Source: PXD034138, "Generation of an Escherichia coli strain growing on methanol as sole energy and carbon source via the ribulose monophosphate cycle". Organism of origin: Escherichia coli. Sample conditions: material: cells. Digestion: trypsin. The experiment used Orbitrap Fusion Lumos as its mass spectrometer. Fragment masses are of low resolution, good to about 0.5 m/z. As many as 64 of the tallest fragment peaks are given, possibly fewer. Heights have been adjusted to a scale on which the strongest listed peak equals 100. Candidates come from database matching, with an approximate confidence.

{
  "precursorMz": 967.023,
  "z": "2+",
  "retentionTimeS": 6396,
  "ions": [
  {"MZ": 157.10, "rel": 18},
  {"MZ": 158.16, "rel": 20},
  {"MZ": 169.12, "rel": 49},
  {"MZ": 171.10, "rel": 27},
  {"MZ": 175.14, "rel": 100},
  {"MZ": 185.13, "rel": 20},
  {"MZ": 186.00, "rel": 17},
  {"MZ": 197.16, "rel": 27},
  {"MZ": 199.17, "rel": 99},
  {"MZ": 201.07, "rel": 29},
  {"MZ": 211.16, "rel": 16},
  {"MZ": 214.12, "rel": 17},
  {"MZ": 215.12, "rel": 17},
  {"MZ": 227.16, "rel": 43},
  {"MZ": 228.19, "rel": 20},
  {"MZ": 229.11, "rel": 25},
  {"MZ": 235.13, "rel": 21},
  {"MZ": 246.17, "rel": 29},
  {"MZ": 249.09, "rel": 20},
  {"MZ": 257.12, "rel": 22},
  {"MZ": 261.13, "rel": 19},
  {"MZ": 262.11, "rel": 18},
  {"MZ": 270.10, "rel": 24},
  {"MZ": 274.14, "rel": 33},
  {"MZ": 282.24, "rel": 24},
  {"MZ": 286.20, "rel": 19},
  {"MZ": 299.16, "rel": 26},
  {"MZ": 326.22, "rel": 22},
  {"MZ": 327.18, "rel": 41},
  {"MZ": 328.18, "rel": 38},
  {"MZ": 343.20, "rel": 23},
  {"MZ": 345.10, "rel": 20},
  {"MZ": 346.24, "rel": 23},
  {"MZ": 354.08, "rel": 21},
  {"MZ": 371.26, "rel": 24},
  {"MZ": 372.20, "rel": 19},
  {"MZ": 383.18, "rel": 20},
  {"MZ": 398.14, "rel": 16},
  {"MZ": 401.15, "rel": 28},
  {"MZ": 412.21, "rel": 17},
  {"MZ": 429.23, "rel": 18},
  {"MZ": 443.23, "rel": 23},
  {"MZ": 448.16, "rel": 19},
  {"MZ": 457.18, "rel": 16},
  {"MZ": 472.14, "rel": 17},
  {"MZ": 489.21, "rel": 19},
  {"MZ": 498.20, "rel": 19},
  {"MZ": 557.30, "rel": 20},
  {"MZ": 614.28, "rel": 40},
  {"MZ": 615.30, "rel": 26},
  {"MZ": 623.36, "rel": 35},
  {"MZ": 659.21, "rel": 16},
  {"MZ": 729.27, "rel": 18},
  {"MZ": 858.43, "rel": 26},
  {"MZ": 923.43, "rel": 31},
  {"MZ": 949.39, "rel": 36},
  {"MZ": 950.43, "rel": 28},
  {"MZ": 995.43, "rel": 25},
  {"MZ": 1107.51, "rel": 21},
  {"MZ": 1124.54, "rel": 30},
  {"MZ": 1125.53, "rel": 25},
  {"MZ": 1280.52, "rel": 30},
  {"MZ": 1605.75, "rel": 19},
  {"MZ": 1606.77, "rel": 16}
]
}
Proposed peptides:
1. LLTPVEGVEHEDNLIVR (99%)
Mods: none
Calculated mass: 1932.0316 Da
Explained intensity: 35%
Bonds covered: 10 of 16
From protein: 4-diphosphocytidyl-2-C-methyl-D-erythritol kinase (ispE, P62616)
Species: Escherichia coli
Assignments:
  175.14 y1
  199.17 a2
  227.16 b2
  614.28 y5
  274.14 y2
  1280.52 y11
  1124.54 y9
  858.43 y7
  1125.53 y9 iso1
  995.43 y8
  257.12 y2-NH3
  1107.51 y9-NH3
  1605.75 y14
  498.20 y8++
  729.27 y6
  157.10 y1-H2O
  1606.77 y14 iso1